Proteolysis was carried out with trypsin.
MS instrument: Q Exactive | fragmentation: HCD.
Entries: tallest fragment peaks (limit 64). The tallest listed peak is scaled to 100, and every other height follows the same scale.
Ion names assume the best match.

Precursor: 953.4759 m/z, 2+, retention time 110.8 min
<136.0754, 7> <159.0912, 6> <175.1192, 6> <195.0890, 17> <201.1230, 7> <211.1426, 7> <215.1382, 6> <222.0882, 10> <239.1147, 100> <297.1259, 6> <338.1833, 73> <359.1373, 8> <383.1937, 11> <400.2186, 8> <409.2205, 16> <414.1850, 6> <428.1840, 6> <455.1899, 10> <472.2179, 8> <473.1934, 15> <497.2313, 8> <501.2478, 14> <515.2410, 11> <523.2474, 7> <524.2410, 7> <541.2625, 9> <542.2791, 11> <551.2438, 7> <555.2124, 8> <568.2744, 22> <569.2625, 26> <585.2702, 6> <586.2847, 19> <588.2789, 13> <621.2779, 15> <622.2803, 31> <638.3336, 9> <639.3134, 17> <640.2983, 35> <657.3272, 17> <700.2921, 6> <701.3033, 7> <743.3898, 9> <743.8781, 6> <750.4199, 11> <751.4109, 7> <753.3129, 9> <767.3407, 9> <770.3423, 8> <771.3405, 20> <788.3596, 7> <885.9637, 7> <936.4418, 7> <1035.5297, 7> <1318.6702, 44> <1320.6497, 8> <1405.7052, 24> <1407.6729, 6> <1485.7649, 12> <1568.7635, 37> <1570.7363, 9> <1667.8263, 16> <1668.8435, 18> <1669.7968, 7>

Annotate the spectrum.
175.12 = y1 +R; 409.22 = y3 +YA; 750.42 = y6 +IID; 1318.67 = y12; 1405.71 = y13 +S; 1568.76 = y14 +Y; 1667.83 = y15 +V; 239.11 = b2 +TH; 338.18 = b3 +V; 501.25 = b4 +Y; 588.28 = b5 +S; 383.19 = int. PADV; 569.26 = int. PADVAD; 136.08 = immonium Y; 1668.84 = y15 iso1

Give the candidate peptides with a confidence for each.
THVYSPADVADIIDYAR
Conf.: very strong, 99%
Alternative assignments: none found

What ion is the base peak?
The annotation at m/z 239.1147 is b2, which stands for the first 2 residues (TH), charge 1+.

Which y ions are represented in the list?
y1, y3, y6, y12, y13, y14 and y15.

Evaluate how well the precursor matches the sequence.
Compared with the calculated m/z (953.4707), the error amounts to +5.5 ppm.